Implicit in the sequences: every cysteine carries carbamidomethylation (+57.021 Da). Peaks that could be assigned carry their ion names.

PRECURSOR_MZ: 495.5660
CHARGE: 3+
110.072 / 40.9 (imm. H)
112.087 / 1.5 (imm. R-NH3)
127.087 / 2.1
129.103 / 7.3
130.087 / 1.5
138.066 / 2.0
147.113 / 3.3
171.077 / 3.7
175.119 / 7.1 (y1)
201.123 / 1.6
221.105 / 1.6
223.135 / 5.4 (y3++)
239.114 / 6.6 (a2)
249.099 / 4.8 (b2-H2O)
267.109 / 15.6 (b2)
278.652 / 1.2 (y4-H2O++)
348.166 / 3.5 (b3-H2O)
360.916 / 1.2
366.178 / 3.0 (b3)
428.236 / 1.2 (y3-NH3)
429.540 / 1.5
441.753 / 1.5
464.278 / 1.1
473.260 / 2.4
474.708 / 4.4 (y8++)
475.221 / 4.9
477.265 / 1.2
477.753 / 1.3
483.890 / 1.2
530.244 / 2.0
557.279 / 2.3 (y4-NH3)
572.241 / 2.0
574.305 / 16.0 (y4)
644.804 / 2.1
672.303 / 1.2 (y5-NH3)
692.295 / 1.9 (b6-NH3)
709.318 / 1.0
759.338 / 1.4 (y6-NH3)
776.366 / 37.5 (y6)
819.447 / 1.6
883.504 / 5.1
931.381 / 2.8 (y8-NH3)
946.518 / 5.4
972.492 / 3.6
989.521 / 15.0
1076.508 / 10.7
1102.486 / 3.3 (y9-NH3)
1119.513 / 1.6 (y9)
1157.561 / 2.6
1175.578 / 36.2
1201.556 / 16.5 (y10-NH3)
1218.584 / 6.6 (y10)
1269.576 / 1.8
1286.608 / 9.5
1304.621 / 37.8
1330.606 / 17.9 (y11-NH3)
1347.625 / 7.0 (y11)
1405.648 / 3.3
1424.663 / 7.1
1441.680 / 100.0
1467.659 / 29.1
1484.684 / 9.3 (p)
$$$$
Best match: HEVK(+43.01)GDSDENRR
Assignment confidence: fairly high
Modified residues: carbamylation on K4
Formula: C57H93N23O24
Calculated mass: 1483.6764 Da
Share of listed intensity explained: 41%
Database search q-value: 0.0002
Stretches of unproven order: G5-D6, S7-D8, N10-R11

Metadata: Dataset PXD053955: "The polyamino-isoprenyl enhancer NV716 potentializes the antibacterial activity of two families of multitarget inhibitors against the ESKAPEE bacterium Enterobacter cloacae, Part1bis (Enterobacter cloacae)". Organism(s): Enterobacter cloacae. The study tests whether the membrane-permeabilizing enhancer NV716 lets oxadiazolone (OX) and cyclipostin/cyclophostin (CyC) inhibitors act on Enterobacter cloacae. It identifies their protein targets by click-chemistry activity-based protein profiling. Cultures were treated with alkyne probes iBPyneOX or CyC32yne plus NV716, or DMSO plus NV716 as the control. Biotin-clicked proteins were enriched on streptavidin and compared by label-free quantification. Sample conditions: strain: ATCC 23355; material: cell lysate; extract: streptavidin enrichment of click-labelled proteins. Peptides were generated by digestion with trypsin. What were the spectra measured on? Q Exactive Plus. These are deconvoluted peaks, so an ion of higher charge, the precursor included, can appear at its 1+ m/z.